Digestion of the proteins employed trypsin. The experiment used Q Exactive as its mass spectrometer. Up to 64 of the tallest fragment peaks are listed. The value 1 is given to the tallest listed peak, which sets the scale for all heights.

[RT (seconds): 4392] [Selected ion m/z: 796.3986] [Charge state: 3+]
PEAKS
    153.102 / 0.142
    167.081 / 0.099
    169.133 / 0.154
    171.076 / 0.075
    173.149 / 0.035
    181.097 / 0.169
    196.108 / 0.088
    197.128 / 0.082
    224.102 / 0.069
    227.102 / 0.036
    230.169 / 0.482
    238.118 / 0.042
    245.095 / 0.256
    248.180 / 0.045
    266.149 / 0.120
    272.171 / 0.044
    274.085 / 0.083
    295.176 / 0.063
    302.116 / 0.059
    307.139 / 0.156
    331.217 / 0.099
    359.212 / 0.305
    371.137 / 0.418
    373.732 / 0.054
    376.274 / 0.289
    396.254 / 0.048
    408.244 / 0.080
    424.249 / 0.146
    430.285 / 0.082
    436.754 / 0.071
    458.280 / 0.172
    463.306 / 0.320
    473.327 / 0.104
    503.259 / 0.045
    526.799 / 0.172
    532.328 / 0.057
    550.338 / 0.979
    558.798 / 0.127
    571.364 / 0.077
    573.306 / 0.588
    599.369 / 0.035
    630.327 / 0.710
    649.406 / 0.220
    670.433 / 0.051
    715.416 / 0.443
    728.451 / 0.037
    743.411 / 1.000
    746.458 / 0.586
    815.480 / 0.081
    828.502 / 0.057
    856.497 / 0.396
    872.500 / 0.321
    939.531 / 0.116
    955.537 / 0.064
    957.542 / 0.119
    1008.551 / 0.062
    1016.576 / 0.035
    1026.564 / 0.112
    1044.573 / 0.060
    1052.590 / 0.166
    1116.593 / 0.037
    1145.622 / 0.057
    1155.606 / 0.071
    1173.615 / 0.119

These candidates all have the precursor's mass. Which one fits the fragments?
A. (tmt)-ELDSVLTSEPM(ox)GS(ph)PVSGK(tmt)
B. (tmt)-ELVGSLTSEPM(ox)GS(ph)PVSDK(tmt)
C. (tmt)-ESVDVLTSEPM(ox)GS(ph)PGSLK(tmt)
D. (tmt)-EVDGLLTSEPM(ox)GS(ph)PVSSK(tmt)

Option D: (tmt)-EVDGLLTSEPM(ox)GS(ph)PVSSK(tmt). Matched b and y ions: 2 for A, 7 for B, 3 for C and 15 for D.

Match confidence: 99%
Labelled peaks: 169.133 int PV-CO, 197.128 int PV, 227.102 int EP, 230.169 intact tag, 245.095 int PM(ox), 302.116 int PM(ox)G, 331.217 a1, 359.212 b1, 373.732 y5++, 376.274 y1, 408.244 y6-H3PO4++, 430.285 a2, 436.754 y7-H3PO4++, 458.280 b2, 463.306 y2, 532.328 y3-H2O, 550.338 y3, 558.798 y9-H3PO4++, 573.306 b3, 630.327 b4, 649.406 y4, 715.416 a5, 728.451 y5-H2O, 743.411 b5, 746.458 y5, 815.480 y6-H3PO4, 828.502 a6, 856.497 b6, 872.500 y7-H3PO4, 939.531 b7-H2O, 957.542 b7, 1016.576 a8, 1026.564 b8-H2O, 1044.573 b8, 1116.593 y9-H3PO4, 1145.622 a9, 1155.606 b9-H2O, 1173.615 b9